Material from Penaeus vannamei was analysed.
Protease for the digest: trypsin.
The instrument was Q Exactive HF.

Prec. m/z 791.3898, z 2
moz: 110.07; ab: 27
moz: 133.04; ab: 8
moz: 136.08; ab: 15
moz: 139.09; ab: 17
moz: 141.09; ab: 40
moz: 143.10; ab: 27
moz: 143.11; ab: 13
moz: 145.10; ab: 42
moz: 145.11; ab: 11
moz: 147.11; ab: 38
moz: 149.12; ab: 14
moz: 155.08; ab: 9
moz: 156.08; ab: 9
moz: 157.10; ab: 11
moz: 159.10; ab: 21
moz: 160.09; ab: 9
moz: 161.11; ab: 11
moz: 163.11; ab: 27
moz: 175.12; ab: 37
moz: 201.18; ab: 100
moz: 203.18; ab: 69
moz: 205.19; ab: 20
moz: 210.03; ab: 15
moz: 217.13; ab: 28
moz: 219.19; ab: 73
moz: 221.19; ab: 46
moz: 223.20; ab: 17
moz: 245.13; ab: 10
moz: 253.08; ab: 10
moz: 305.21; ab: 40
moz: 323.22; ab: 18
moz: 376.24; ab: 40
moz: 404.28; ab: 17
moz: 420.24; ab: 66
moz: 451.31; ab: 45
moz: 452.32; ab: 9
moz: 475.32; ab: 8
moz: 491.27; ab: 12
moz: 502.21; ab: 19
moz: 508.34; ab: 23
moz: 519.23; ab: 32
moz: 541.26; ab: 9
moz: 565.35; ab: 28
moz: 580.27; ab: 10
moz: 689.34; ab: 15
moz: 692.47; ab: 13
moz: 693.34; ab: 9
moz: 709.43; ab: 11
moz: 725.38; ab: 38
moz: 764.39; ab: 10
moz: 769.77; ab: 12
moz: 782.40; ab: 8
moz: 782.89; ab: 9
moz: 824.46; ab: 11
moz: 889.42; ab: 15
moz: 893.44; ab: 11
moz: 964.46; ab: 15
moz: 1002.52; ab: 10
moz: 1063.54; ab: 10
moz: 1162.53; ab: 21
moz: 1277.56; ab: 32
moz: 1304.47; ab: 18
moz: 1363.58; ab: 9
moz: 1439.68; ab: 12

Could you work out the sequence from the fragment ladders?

From precursor m/z 791.3898 and charge 2+, the neutral mass comes to 1580.765 Da.

y-ion series, C-terminus onward, starting at 19.018 (water plus a proton):
y1 175.12: +156.10 = R
y(n) 519.23: +344.11 = a gap, not read here
y(n) 689.34: +170.11 = possibly A + V, or G + L/I (order not shown)
y(n) 889.42: +200.08 = possibly A + E (order not shown)
y(n) 1002.52: +113.10 = L/I
y(n) 1162.53: +160.01 = C(+57.02)
Remainder from the last y ion to MH+: 419.24 = D with the terminal +304.21

b series, read from the N-terminus, starting from a proton (1.007):
b1 420.24: +419.23 = D with the terminal +304.21
b2 580.27: +160.03 = C(+57.02)
b3 693.34: +113.07 = L/I
b4 764.39: +71.05 = A
b5 893.44: +129.05 = E
b6 964.46: +71.02 = A
b7 1063.54: +99.08 = V

Combined: [iTRAQ8plex]-DC[Carbamidomethyl]LAEAV[gap 344.11]R. These steps give only the mass of each gap. I and L are not distinguished.

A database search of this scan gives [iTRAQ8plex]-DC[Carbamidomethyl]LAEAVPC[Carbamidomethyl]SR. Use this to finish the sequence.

PC[Carbamidomethyl]S accounts for the 344.11 gap (calc. 344.115).
The whole peptide comes to 1580.759 Da, against 1580.765 measured.

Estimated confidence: near certain
Fragment annotation:
133.04  imm(C(cam))
175.12  y1
245.13  y2-NH3
420.24  b1
502.21  y4-NH3
519.23  y4
580.27  b2
689.34  y6
693.34  b3
764.39  b4
782.89  prec-NH3++
889.42  y8
893.44  b5
964.46  b6
1002.52  y9
1063.54  b7
1162.53  y10